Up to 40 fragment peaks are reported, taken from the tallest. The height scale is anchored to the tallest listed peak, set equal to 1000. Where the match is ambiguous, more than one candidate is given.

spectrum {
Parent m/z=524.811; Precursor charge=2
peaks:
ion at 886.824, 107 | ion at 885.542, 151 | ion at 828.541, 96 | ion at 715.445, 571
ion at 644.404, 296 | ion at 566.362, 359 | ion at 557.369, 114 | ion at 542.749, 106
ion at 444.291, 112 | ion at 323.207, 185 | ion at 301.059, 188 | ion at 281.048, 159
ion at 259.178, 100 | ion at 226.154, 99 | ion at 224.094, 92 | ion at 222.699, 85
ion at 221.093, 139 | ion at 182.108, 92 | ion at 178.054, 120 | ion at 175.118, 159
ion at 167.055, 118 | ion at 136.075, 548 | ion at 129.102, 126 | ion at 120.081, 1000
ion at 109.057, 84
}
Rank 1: YGIASLLVGR
Estimated confidence: almost certain
Calculated mass: 1047.6077 Da | Observed mass: 1047.607 Da
Peaks accounted for: {"y1": 175.12, "y4": 444.29, "y5": 557.37, "y6": 644.40, "y7": 715.45, "y8": 828.54, "y9": 885.54, "b2": 221.09, "imm Y": 136.08}

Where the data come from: Proteins were cut into peptides with trypsin. Note that the instrument was Orbitrap Fusion. Peaks come from MaxQuant's processed lists, in which most multiply charged fragments are given as 1+.